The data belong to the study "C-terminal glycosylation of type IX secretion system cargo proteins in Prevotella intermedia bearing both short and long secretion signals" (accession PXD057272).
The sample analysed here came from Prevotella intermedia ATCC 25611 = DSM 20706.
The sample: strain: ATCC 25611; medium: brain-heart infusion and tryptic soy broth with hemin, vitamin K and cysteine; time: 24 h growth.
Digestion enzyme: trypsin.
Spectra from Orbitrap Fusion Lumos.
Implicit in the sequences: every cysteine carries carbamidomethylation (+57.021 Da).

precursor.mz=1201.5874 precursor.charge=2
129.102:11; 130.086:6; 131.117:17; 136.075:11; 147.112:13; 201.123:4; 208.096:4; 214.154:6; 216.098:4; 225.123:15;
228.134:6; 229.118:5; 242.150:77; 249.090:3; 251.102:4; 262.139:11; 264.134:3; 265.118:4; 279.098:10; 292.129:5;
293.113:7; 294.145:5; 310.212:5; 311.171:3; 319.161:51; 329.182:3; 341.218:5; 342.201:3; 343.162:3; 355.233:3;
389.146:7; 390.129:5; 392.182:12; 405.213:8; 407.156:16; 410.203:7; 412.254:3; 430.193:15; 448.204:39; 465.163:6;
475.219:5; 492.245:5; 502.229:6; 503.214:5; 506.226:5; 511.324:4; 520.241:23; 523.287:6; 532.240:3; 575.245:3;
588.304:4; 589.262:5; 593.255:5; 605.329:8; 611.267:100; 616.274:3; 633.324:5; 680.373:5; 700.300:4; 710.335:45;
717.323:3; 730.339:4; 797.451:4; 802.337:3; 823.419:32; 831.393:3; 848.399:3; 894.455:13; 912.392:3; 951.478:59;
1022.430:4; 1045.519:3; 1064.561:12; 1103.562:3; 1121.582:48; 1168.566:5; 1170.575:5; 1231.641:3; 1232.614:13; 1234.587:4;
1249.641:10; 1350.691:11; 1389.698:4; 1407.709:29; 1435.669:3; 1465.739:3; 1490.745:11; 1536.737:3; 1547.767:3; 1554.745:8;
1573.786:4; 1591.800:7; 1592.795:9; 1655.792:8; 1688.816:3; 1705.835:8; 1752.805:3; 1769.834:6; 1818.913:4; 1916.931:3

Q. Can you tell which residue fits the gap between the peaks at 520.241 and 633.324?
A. The observed gap, 113.083, agrees with the residue mass of leucine or isoleucine (L/I), 113.084.

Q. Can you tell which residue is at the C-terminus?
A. Lysine, written K.

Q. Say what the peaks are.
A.
* 147.112 = y1 +K
* 262.139 = y2 +D
* 319.161 = y3 +G
* 448.204 = y4 +E
* 611.267 = y5 +Y
* 710.335 = y6 +V
* 823.419 = y7 +L
* 894.455 = y8 +A
* 951.478 = y9 +G
* 1064.561 = y10 +L
* 1121.582 = y11 +G
* 1249.641 = y12 +Q
* 1350.691 = y13 +T
* 1407.709 = y14 +G
* 1554.745 = y15 +M[Oxidation]
* 1655.792 = y16 +T
* 1769.834 = y17 +N
* 242.150 = b2 +IQ
* 405.213 = b3 +Y
* 520.241 = b4 +D
* 633.324 = b5 +L
* 129.102 = y1-H2O
* 130.086 = y1-NH3
* 430.193 = y4-H2O
* 593.255 = y5-H2O
* 1231.641 = y12-H2O
* 1232.614 = y12-NH3
* 1389.698 = y14-H2O
* 1490.745 = y15-CH4SO
* 1536.737 = y15-H2O
* 1591.800 = y16-CH4SO
* 1705.835 = y17-CH4SO
* 1752.805 = y17-NH3
* 1818.913 = y18-CH4SO
* 225.123 = b2-NH3
* 502.229 = b4-H2O
* 503.214 = b4-NH3
* 730.339 = b6-NH3
* 831.393 = b7-NH3
* 214.154 = a2
* 492.245 = a4
* 605.329 = a5
* 201.123 = int. DL-CO
* 216.098 = int. NT
* 228.134 = int. LN
* 229.118 = int. DL
* 249.090 = int. TM[Oxidation]
* 251.102 = int. YD-CO
* 264.134 = int. QY-CO
* 265.118 = int. YE-CO
* 279.098 = int. YD
* 292.129 = int. QY
* 293.113 = int. YE
* 311.171 = int. LNT-H2O
* 329.182 = int. LNT
* 341.218 = int. GALV
* 343.162 = int. DLN
* 355.233 = int. LGAL
* 392.182 = int. YDL
* 407.156 = int. QYD
* 465.163 = int. YEGD
* 506.226 = int. YDLN
* 136.075 = imm. Y
* 1592.795 = y16-CH4SO isotope

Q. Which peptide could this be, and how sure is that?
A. IQYDLNTM[Oxidation]GTQGLGALVYEGDK
Estimated confidence: 90%
Lower-ranked matches: nothing close